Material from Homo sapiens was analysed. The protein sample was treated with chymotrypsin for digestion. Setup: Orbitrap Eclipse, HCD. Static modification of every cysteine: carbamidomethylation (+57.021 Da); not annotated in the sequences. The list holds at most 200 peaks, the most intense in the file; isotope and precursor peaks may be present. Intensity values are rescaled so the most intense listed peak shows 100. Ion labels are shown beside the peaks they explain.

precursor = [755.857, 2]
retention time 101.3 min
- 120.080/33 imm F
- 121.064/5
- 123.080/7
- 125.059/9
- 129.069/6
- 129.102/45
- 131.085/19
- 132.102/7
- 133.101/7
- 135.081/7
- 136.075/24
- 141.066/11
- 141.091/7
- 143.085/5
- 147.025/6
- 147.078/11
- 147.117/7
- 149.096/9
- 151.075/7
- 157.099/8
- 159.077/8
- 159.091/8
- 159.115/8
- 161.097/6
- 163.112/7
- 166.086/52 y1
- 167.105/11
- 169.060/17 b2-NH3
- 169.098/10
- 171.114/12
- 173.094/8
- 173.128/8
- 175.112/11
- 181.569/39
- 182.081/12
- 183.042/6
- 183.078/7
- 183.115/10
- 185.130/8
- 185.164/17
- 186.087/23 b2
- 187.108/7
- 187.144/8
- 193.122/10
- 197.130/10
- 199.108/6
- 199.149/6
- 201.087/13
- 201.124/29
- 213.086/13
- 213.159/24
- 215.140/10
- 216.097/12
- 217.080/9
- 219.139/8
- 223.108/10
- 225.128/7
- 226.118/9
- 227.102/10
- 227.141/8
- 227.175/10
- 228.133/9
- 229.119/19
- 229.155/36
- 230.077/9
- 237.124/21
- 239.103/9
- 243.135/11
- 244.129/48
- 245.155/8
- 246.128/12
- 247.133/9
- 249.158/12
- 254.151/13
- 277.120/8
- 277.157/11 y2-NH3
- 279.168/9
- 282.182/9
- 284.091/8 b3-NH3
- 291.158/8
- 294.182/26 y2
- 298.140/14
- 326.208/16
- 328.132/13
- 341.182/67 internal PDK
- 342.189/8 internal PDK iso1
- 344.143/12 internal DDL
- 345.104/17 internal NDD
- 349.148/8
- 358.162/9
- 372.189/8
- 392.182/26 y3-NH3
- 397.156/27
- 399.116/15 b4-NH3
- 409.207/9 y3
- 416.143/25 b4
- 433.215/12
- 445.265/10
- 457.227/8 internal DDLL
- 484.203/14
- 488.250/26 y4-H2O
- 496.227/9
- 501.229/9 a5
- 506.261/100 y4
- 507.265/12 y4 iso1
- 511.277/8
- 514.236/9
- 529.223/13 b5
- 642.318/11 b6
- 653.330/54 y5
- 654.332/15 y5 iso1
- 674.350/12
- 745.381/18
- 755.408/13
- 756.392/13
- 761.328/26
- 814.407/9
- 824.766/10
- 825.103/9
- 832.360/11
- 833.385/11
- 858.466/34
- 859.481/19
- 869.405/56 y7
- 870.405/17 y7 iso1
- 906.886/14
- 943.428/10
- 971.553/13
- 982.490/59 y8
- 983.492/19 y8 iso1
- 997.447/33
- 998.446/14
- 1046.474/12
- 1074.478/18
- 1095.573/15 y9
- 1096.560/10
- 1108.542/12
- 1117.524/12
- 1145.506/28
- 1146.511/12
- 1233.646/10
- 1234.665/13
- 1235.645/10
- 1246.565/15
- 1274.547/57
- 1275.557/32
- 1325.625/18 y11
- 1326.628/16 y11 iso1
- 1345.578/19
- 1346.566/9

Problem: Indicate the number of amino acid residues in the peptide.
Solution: It has 13 residues.

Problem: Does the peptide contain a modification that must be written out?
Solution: No, there is none to report.

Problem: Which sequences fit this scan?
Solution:
1. ANDDLLSEFPDKF (near certain, 99%)